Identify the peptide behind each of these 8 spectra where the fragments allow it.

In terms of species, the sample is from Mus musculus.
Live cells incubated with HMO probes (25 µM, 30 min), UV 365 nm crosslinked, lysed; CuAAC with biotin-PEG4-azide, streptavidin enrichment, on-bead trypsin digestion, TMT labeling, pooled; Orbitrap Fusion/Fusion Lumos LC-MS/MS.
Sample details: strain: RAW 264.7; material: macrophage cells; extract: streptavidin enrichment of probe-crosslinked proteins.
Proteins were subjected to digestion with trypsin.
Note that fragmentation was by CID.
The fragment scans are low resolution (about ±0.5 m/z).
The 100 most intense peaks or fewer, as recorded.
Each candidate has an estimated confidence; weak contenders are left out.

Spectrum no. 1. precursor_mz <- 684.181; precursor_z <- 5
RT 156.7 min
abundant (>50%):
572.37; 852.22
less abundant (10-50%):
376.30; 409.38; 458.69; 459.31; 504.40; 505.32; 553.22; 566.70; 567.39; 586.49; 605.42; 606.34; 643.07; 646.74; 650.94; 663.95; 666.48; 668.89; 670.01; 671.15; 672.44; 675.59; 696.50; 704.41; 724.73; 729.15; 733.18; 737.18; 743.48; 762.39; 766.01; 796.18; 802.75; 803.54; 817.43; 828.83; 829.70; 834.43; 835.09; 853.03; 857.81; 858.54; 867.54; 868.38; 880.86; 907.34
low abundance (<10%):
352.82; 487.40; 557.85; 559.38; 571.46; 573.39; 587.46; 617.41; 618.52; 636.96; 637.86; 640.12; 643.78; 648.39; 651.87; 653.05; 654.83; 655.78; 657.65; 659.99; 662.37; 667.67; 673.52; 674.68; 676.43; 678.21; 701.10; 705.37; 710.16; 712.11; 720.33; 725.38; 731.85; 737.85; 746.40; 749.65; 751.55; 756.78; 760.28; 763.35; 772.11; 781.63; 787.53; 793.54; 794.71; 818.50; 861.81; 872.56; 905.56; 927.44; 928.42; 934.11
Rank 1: unidentified
Precursor neutral mass: 3415.869 Da

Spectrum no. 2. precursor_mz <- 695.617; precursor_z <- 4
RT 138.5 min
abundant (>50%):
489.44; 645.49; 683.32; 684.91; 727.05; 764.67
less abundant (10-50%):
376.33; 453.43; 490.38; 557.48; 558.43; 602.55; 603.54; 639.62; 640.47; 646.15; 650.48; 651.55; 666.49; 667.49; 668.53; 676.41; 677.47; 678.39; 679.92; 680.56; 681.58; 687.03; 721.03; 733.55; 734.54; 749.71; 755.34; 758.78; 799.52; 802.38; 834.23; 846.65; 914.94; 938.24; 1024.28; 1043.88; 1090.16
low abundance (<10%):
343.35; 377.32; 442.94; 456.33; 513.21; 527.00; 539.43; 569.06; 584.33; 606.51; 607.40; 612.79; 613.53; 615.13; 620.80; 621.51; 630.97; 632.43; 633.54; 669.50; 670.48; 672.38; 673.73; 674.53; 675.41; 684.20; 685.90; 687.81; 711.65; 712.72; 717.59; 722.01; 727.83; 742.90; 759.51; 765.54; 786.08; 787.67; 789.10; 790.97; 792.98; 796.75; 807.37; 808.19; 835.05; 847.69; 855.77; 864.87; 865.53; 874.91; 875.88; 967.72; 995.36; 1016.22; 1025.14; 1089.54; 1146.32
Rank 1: (tmt)-IITHPNFNGNTLDNDIMLIK(tmt) with a calcium ion in place of two protons (+37.947 Da); the site is not settled
Conf.: 0.90
Precursor neutral mass: 2778.439 Da
What each peak is: 489.44 [y2], 376.33 [y1], 602.55 [y3], 557.48 [b3], 733.55 [y4], 676.41 [b4-H2O], 666.49 [a4], 1024.28 [b16 2+], 734.54 [y4 isotope], 558.43 [b3 isotope], 938.24 [y14 2+], 846.65 [y5], 603.54 [y3 isotope], 490.38 [y2 isotope], 834.23 [b13 2+], 1043.88 [y16 2+], 453.43 [b6 2+], 967.72 [b15 2+], 847.69 [y5 isotope], 1089.54 [b17 2+], 539.43 [b3-H2O], 377.32 [y1 isotope], 1146.32 [b18 2+], 343.35 [b1], 456.33 [b2]

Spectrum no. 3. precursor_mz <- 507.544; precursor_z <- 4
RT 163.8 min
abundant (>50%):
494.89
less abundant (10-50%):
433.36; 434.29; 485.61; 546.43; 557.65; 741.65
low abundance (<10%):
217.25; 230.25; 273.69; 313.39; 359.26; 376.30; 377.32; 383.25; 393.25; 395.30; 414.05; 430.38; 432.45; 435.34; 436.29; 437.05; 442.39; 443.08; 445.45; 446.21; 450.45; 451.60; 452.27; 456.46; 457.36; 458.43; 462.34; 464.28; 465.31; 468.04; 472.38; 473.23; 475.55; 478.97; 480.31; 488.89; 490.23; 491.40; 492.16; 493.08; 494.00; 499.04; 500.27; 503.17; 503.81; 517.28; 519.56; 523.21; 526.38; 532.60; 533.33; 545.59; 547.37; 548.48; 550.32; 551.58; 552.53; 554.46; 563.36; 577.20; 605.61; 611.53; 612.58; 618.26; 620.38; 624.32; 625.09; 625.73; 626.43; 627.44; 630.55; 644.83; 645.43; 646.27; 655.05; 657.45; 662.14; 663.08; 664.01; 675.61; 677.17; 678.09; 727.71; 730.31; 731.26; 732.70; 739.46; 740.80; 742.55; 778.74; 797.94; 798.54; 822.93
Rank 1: (tmt)-EIPGIYVLSLEIGK(tmt) plus a calcium ion in place of two protons (+37.947 Da), site not determined
Conf.: 0.90
Precursor neutral mass: 2026.147 Da
What each peak is: 433.36 [y2], 741.65 [b11 2+], 557.65 [b8 2+], 546.43 [y3], 434.29 [y2 isotope], 376.30 [y1], 472.38 [b2], 547.37 [y3 isotope], 626.43 [b4], 627.44 [b4 isotope], 473.23 [b2 isotope], 377.32 [y1 isotope]

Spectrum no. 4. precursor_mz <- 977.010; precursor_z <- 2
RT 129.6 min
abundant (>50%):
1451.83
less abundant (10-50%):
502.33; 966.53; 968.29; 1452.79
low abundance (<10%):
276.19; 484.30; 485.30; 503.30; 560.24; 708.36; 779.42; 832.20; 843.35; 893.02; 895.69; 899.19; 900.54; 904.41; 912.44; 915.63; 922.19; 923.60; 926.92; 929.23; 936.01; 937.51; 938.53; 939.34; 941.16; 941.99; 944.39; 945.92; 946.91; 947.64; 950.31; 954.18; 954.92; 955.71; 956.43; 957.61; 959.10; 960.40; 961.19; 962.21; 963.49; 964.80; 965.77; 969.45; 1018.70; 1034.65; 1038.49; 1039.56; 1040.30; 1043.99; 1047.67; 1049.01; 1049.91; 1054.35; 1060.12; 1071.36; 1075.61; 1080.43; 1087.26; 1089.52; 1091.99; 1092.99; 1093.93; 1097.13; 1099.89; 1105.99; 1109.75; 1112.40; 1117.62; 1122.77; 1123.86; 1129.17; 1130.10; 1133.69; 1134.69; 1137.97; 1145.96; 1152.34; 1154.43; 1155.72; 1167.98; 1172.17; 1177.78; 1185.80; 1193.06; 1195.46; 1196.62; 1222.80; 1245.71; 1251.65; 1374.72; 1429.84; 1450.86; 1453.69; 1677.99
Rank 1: none found
Precursor neutral mass: 1952.005 Da

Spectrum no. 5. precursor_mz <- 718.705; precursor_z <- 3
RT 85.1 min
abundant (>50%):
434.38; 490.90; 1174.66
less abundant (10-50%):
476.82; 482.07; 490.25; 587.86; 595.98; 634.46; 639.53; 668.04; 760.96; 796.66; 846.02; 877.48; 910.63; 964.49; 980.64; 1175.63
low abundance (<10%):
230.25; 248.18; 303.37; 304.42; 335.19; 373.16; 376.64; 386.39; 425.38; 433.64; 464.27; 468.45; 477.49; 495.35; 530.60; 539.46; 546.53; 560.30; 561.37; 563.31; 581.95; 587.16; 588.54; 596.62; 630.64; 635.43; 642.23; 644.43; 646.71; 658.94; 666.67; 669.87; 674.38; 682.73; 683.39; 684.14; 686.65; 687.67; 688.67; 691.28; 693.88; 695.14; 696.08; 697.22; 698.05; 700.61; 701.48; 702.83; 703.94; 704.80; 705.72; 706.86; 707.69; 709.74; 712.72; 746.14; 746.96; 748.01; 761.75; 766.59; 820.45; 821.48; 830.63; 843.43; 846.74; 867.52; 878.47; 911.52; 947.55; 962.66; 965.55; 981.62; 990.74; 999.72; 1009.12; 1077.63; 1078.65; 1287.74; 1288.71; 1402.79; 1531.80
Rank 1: HK(tmt)QEDIPISGWAVEC(cam)R
Conf.: 0.99
Chemical formula: C91[13C]4H149N26[15N]O28S
Theoretical neutral mass: 2153.0891 Da
Precursor neutral mass: 2153.093 Da
What each peak is: 490.90 [b6 2+], 1174.66 [y10], 434.38 [b5 2+], 980.64 [b6], 964.49 [y8], 587.86 [y10 2+], 1175.63 [y10 isotope], 639.53 [b9 2+], 595.98 [b8 2+], 877.48 [y7], 910.63 [b14 2+], 846.02 [b13 2+], 760.96 [b11 2+], 634.46 [y5], 796.66 [b12 2+], 668.04 [b10 2+], 630.64 [b9-H2O 2+], 425.38 [b5-H2O 2+], 539.46 [y9 2+ or b7 2+], 712.72 [p-H2O 3+], 335.19 [y2], 1287.74 [y11], 820.45 [y6], 563.31 [y4], 965.55 [y8 isotope], 495.35 [b2], 878.47 [y7 isotope], 464.27 [y3], 1009.12 [y15 2+], 1288.71 [y11 isotope], 867.52 [b5], 990.74 [b15 2+], 644.43 [y11 2+], 1402.79 [y12], 830.63 [y14 2+], 1531.80 [y13], 766.59 [y13 2+]

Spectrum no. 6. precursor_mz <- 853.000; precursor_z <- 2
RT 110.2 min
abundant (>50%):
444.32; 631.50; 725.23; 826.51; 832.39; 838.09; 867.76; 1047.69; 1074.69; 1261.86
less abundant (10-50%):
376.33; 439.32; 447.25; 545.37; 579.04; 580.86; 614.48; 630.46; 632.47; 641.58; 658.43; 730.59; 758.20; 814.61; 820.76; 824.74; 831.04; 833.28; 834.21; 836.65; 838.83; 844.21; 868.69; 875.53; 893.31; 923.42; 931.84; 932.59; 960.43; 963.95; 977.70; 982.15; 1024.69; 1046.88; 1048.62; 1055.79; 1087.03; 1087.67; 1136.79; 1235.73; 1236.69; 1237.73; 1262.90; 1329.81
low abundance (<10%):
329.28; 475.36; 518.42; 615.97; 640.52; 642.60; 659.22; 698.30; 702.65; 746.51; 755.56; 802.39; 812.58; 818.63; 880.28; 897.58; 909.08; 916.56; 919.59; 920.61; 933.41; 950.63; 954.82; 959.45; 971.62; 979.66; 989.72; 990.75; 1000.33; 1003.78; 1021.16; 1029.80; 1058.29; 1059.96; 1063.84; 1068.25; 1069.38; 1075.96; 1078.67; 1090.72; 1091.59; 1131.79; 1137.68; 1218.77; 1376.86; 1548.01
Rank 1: (tmt)-VN(deam)TIPGFDGVVK(tmt)
Conf.: 0.99
Chemical formula: C73[13C]8H131N15[15N]2O22
Theoretical neutral mass: 1703.9864 Da
Precursor neutral mass: 1703.985 Da
What each peak is: 1261.86 [y10], 1047.69 [y8], 444.32 [b2], 631.50 [y4], 1074.69 [b8], 658.43 [b4], 376.33 [y1], 632.47 [y4 isotope], 545.37 [b3], 630.46 [a4], 580.86 [y9 2+], 875.53 [y6-H2O], 1262.90 [y10 isotope], 844.21 [p-H2O 2+], 1048.62 [y8 isotope], 614.48 [y4-NH3], 1329.81 [b11], 475.36 [y2], 1376.86 [y11], 959.45 [b7], 640.52 [b4-H2O], 755.56 [b5], 950.63 [y7], 329.28 [b1], 1131.79 [b9], 812.58 [b6], 746.51 [y5]

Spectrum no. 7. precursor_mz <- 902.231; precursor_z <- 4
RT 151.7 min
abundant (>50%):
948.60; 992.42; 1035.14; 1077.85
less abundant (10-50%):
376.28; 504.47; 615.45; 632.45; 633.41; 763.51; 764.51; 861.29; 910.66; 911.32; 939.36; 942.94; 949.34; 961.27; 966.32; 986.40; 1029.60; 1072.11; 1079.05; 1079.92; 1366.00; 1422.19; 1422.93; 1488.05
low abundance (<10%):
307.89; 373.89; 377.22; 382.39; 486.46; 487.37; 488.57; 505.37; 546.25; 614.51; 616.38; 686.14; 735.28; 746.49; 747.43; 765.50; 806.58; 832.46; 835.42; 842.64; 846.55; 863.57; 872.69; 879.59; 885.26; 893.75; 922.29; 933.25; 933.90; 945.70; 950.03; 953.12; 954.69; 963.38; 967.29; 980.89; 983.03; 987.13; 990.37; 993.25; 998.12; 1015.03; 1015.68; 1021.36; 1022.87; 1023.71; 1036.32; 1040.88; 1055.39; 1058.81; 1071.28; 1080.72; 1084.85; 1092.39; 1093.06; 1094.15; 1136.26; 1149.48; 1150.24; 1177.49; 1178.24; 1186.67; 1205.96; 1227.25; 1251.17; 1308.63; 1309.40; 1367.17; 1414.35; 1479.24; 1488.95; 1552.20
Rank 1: (tmt)-FDGILGMGYPHISVN(deam)NVLPVFDNLMQQK(tmt)
Conf.: 0.40
Other candidates: (tmt)-FDGILGMGYPHISVNN(deam)VLPVFDNLMQQK(tmt) - 0.40; (tmt)-FDGILGMGYPHISVNNVLPVFDNLMQQK(tmt) via the M+1 peak - 0.05; something unlisted - 0.15
Precursor neutral mass: 3604.895 Da
What each peak is for the first candidate: 632.45 [y3], 504.47 [y2], 376.28 [y1], 763.51 [y4], 1488.05 [b25 2+], 633.41 [y3 isotope], 1079.92 [b18 2+], 1422.19 [b24 2+], 1366.00 [b23 2+], 615.45 [y3-NH3], 764.51 [y4 isotope], 1029.60 [y16-H2O 2+], 505.37 [y2 isotope], 1251.17 [b21 2+], 746.49 [y4-NH3], 747.43 [y4-NH3 isotope], 616.38 [y3-NH3 isotope], 832.46 [b6]

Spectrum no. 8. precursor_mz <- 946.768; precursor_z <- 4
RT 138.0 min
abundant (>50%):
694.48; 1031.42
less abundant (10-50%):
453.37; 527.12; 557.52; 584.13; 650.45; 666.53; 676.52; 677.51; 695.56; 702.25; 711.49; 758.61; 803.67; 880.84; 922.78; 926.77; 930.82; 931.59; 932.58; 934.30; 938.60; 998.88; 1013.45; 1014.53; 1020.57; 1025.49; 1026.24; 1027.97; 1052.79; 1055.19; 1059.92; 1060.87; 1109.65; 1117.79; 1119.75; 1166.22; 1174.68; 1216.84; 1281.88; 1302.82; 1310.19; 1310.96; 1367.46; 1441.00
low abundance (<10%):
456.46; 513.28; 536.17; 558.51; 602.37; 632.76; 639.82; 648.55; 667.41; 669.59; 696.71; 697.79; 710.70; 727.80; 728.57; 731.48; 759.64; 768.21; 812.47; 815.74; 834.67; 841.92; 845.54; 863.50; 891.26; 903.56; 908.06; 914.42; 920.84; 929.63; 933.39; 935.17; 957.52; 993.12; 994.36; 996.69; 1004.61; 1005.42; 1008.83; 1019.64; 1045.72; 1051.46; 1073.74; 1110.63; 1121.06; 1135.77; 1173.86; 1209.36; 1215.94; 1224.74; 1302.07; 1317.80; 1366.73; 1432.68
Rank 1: unassigned
Precursor neutral mass: 3783.043 Da